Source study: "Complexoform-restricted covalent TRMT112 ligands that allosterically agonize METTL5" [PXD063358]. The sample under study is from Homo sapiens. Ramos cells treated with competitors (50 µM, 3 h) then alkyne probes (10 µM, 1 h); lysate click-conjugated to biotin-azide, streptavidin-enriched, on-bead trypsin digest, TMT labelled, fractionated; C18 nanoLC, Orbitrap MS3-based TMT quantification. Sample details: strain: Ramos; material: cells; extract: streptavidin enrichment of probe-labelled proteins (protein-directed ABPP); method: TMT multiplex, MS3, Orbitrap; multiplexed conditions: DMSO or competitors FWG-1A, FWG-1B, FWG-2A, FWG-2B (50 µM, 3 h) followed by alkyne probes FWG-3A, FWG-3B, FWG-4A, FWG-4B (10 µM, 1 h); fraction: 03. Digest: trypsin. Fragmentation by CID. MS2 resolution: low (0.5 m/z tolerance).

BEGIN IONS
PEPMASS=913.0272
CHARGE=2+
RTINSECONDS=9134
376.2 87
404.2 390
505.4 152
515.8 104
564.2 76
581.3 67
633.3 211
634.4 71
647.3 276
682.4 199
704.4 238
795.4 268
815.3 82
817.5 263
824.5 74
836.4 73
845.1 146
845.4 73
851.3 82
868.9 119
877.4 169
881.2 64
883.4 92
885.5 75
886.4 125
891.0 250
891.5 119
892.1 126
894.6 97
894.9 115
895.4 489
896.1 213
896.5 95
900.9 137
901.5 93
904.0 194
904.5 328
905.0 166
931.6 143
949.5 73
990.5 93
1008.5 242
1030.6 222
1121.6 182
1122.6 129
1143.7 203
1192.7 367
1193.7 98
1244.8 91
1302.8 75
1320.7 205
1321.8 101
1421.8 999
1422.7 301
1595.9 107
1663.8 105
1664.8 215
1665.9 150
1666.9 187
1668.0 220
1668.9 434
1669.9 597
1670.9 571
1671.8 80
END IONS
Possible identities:
* (+304.21)-VTQALNVLTTTFGR - confident, 99%
Molecular formula: C75[13C]7H138N20[15N]2O24
Precursor error: -1.7 ppm
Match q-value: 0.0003
Protein match: Integrator complex assembly factor BRAT1 (BRAT1, Q6PJG6)
Residues: 214-227
Species: Homo sapiens
Observed mass: 1824.040 Da
Identified fragments: {"581.3": "y5+", "682.4": "y6+ +T", "795.4": "y7+ +L", "894.6": "y8+ +V", "1008.5": "y9+ +N", "1121.6": "y10+ +L", "1192.7": "y11+ +A", "1320.7": "y12+ +Q", "1421.8": "y13+ +T", "404.2": "b1+ +(+304.21)-V", "505.4": "b2+ +T", "633.3": "b3+ +Q", "704.4": "b4+ +A", "817.5": "b5+ +L", "931.6": "b6+ +N", "1030.6": "b7+ +V", "1143.7": "b8+ +L", "1244.8": "b9+ +T", "564.2": "y5-NH3+", "877.4": "y8-NH3+", "1302.8": "y12-H2O+", "376.2": "a1+", "904.5": "parent-H2O++", "634.4": "b3+ 13C", "1122.6": "y10+ 13C", "1193.7": "y11+ 13C", "1321.8": "y12+ 13C", "1422.7": "y13+ 13C"}